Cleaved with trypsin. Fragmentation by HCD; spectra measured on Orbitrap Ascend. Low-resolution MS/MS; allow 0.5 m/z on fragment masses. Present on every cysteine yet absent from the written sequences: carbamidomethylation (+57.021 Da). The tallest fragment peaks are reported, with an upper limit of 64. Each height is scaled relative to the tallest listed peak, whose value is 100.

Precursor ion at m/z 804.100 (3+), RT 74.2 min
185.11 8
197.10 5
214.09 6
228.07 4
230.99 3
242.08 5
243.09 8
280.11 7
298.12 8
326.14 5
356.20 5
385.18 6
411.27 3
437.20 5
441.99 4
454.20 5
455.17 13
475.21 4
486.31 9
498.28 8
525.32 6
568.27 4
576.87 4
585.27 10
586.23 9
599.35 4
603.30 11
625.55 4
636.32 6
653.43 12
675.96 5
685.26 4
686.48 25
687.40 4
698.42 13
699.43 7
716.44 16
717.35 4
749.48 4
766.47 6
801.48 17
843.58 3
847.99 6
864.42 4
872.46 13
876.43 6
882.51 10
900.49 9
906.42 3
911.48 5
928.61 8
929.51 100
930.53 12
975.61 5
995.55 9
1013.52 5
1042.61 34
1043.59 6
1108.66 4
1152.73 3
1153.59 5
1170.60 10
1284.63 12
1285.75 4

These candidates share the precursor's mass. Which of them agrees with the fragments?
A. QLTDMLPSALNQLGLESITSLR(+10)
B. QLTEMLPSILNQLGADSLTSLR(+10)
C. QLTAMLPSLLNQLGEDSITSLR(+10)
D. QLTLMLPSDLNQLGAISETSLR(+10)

Answer: B (QLTEMLPSILNQLGADSLTSLR(+10)). b and y ions matched: 9 for A, 21 for B, 9 for C and 5 for D.

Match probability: 0.99
Ions assigned: 929.51 = y(9), 1042.61 = y(10), 686.48 = y(6), 801.48 = y(7), 716.44 = b(6), 872.46 = y(8), 455.17 = b(4)-NH3, 698.42 = b(6)-H2O, 930.53 = y(9) 13C, 1284.63 = y(12), 603.30 = b(5), 882.51 = b(8)-H2O, 1170.60 = y(11), 585.27 = b(5)-H2O, 995.55 = b(9)-H2O, 486.31 = y(4), 900.49 = b(8), 185.11 = y(1), 298.12 = y(2), 214.09 = a(2), 847.99 = y(16)^2, 385.18 = y(3), 1043.59 = y(10) 13C, 242.08 = b(2), 1153.59 = y(11)-NH3, 675.96 = b(12)-H2O^2, 454.20 = b(4)-H2O, 1013.52 = b(9), 326.14 = b(3)-NH3, 911.48 = y(9)-H2O, 687.40 = y(6) 13C, 576.87 = y(11)-H2O^2, 599.35 = y(5), 1108.66 = b(10)-H2O, 717.35 = b(6) 13C, 1285.75 = y(12) 13C